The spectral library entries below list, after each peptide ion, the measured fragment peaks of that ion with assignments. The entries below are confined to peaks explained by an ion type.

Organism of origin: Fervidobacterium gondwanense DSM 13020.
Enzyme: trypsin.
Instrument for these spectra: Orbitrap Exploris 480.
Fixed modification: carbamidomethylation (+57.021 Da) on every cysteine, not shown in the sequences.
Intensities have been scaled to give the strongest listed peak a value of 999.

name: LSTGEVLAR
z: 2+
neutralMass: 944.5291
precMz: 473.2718
ions:
  - mz: 173.128
    intensity: 457
    ann: "a2"
  - mz: 175.119
    intensity: 245
    ann: "y1"
  - mz: 183.114
    intensity: 229
    ann: "b2-18"
  - mz: 189.087
    intensity: 229
    ann: "internal-ST"
  - mz: 201.124
    intensity: 305
    ann: "b2"
  - mz: 359.242
    intensity: 276
    ann: "y3"
  - mz: 458.309
    intensity: 580
    ann: "y4"
  - mz: 587.353
    intensity: 218
    ann: "y5"
  - mz: 644.372
    intensity: 741
    ann: "y6"
  - mz: 745.421
    intensity: 957
    ann: "y7"
  - mz: 832.446
    intensity: 999
    ann: "y8"
Match confidence: 0.99

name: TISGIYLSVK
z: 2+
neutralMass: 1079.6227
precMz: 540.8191
ions:
  - mz: 136.075
    intensity: 81
    ann: "immonium Y"
  - mz: 187.144
    intensity: 999
    ann: "a2"
  - mz: 215.140
    intensity: 175
    ann: "b2"
  - mz: 246.180
    intensity: 65
    ann: "y2"
  - mz: 258.145
    intensity: 86
    ann: "internal-ISG"
  - mz: 333.214
    intensity: 73
    ann: "y3"
  - mz: 421.207
    intensity: 53
    ann: "internal-SGIY"
  - mz: 446.300
    intensity: 67
    ann: "y4"
  - mz: 609.358
    intensity: 69
    ann: "y5"
  - mz: 866.497
    intensity: 326
    ann: "y8"
Match confidence: 0.99